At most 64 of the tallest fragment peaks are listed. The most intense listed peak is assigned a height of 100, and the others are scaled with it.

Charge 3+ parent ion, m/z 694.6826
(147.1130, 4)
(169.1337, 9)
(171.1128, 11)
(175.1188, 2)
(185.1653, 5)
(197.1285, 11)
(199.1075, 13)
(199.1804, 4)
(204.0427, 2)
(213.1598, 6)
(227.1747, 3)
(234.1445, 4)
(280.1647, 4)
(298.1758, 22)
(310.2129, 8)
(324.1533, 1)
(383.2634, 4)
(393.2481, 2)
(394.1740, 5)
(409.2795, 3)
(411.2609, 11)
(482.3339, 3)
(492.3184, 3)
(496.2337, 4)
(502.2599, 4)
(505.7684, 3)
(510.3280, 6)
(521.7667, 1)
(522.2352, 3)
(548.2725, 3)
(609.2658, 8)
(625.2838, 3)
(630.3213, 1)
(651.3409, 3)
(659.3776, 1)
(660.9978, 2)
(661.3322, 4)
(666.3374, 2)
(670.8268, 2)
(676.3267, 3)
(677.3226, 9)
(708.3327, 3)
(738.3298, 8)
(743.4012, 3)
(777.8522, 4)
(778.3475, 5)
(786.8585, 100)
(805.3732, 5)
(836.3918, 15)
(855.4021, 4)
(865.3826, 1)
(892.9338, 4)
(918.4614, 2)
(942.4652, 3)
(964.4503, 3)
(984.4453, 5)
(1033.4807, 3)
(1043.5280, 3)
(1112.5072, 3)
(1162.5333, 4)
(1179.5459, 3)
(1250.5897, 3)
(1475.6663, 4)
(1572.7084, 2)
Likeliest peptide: TPVIVPPEHQEFVSGAC[+57.0215]SK (firm, 99%)
Modifications: carbamidomethylation on C17
Calculated mass: 2081.0252 Da
Mass error: +0.4 ppm
Share of listed intensity explained: 80%
Backbone bonds with an ion: 16 of 18
Precursor neutral mass: 2081.026 Da
Order not fixed by the main ion series: P7-E8, G15-A16
Assignments: 147.11 = y1 +K, 234.14 = y2 +S, 394.17 = y3 +C[+57.0215], 522.24 = y5 +GA, 609.27 = y6 +S, 708.33 = y7 +V, 855.40 = y8 +F, 984.45 = y9 +E, 1112.51 = y10 +Q, 625.28 = y11++ +H, 1475.67 = y13 +PE, 738.33 = y13++, 1572.71 = y14 +P, 786.86 = y14++, 836.39 = y15++ +V, 892.93 = y16++ +I, 942.47 = y17++ +V, 661.00 = y18+++ +P, 199.11 = b2 +TP, 298.18 = b3 +V, 411.26 = b4 +I, 510.33 = b5 +V, 777.85 = y14-H2O++, 778.35 = y14-NH3++, 280.16 = b3-H2O, 393.25 = b4-H2O, 492.32 = b5-H2O, 171.11 = a2, 383.26 = a4, 482.33 = a5, 169.13 = PV-CO internal, 185.17 = VI-CO internal, 197.13 = PV internal, 213.16 = VI internal, 310.21 = PVI internal, 324.15 = PPE internal, 409.28 = PVIV internal, 661.33 = y18+++ isotope

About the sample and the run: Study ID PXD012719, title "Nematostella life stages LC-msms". The sample originates from Nematostella vectensis. Enzyme: trypsin. The mass spectrometer used was Q Exactive, with HCD as the fragmentation method.